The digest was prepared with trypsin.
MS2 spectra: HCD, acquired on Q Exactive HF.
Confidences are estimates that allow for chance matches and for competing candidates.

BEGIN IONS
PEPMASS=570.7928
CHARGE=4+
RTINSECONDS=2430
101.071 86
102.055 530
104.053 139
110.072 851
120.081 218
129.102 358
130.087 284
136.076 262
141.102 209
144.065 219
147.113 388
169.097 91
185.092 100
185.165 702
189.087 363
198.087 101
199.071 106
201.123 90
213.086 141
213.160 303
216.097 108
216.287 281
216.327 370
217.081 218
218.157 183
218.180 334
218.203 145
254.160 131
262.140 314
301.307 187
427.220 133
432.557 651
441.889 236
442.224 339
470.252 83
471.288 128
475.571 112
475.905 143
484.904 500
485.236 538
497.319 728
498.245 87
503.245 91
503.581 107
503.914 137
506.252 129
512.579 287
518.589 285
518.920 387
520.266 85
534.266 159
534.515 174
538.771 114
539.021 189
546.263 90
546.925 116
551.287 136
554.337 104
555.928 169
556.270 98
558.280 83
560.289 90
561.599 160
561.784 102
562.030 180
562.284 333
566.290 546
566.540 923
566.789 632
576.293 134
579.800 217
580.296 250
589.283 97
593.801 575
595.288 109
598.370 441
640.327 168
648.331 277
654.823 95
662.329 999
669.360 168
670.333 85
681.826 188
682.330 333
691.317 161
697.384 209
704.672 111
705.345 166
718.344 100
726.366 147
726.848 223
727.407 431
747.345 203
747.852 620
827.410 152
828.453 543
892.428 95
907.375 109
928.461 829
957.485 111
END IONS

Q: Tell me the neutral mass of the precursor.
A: Applying (m/z − 1.00728) × 4 yields 2279.142 Da.

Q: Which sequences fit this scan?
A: [-17.0265]-QRTHVMRFFHETETPRPK - confident, 99%

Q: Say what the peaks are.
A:
* 101.071 = Q immonium
* 102.055 = E immonium
* 104.053 = M immonium
* 110.072 = H immonium
* 120.081 = F immonium
* 129.102 = y(1)-H2O
* 130.087 = y(1)-NH3
* 147.113 = y(1)
* 441.889 = b(10)+++
* 442.224 = b(10)+++ isotope
* 470.252 = y(8)-H2O++
* 484.904 = b(11)+++
* 485.236 = b(11)+++ isotope
* 497.319 = y(4)
* 506.252 = b(4)
* 518.589 = b(12)+++
* 518.920 = b(12)+++ isotope
* 520.266 = b(8)++
* 538.771 = y(9)-H2O++
* 561.599 = b(13)+++
* 566.290 = precursor-H2O++++
* 566.540 = precursor-NH3++++
* 566.789 = precursor-NH3++++ isotope
* 593.801 = b(9)++
* 595.288 = b(14)+++
* 598.370 = y(5)
* 662.329 = b(10)++
* 718.344 = b(6)-H2O
* 726.848 = b(11)++
* 727.407 = y(6)
* 828.453 = y(7)
* 892.428 = b(14)++
* 957.485 = y(8)

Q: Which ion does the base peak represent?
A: For m/z 662.329, the assignment is b(10)++: the first 10 residues (QRTHVMRFFH), charge 2+.

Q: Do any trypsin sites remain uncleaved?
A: It contains 2, located after R2 and R7.

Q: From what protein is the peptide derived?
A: NADH dehydrogenase [ubiquinone] 1 alpha subcomplex subunit 6 (Ndufa6, Q9CQZ5), residues 102 to 119.